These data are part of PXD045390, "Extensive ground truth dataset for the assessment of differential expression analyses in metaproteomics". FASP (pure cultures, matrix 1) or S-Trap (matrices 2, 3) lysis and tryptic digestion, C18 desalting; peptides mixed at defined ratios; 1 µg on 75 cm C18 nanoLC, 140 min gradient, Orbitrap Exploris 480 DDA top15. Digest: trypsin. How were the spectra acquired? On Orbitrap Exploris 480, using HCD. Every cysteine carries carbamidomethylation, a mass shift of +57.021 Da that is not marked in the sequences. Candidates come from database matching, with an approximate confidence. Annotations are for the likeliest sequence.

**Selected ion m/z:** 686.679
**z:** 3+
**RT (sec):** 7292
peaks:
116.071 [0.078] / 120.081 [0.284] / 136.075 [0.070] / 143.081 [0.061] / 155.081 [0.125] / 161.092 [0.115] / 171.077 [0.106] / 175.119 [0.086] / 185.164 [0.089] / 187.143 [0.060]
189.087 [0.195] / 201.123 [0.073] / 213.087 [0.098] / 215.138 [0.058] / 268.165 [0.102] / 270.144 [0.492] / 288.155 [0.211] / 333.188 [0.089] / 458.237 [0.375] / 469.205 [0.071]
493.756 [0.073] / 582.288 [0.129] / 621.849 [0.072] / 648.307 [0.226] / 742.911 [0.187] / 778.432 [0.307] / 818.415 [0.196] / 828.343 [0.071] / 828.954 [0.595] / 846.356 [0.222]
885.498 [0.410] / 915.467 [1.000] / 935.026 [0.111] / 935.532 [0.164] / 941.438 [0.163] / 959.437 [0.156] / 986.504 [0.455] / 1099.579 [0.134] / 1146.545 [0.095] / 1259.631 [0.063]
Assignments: 915.47 y8; 986.50 y9; 458.24 y8(2+); 120.08 immonium F; 648.31 y5; 846.36 b8; 818.42 y7; 941.44 b9-H2O; 959.44 b9; 1099.58 y10; 582.29 PDAANL internal; 155.08 PG internal; 268.17 PGI internal; 213.09 b2-H2O; 333.19 y3; 175.12 y1; 493.76 y9(2+); 469.21 PDAAN internal; 143.08 AA internal
Assignment: ETFPDAANLIAPGIWEGTR - 90%
Modifications: none
Elemental formula: C93H140N24O29
Monoisotopic mass: 2057.0218 Da
Bonds covered: 8 of 18
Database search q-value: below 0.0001
Measured neutral mass: 2057.015 Da
Order not shown by the fragments: E1-N8, G13-I14, W15-E16, G17-T18